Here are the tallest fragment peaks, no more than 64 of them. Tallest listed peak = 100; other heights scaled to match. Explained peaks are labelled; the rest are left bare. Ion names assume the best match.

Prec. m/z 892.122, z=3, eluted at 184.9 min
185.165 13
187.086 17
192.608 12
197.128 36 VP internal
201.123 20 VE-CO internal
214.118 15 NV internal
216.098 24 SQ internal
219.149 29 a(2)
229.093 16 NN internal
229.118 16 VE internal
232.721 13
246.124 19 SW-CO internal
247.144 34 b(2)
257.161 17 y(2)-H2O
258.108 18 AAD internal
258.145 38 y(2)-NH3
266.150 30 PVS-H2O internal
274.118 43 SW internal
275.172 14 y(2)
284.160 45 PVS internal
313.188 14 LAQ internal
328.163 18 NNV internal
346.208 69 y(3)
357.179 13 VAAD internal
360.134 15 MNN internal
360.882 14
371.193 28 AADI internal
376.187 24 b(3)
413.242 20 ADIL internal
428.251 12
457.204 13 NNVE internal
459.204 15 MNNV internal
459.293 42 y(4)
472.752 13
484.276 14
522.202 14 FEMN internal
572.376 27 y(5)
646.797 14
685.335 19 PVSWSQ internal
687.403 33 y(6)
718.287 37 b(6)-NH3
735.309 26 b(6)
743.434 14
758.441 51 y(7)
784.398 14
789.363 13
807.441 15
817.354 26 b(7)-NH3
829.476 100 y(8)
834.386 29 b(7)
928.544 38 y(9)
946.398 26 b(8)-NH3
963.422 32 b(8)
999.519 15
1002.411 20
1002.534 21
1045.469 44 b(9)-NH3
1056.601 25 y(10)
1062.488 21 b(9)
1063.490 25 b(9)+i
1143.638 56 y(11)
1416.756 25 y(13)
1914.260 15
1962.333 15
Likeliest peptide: VFEMNNVEVPVSWSQVAADILAQK
Probability correct: 99%
Other candidates: none found
Chemical formula: C120H188N30O37S | Matched intensity: 84% | Bond coverage: 17 of 23 | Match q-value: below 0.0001 | Protein: Vitamin B12-dependent ribonucleotide reductase (CT0578, Q8KEV4) | Protein positions: 10-33 | Species: Chlorobaculum tepidum | Precursor neutral mass: 2673.344 Da | Order not fixed by the main ion series: V1-F2, M4-N6, P10-V11, S12-W13, Q23-K24

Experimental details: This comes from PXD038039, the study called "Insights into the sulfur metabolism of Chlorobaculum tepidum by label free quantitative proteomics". The biological source of the sample is Chlorobaculum tepidum TLS. The sample: material: whole cell lysate; time: 20 hours post incubation. Protease for the digest: trypsin. Fragment ions were generated by HCD.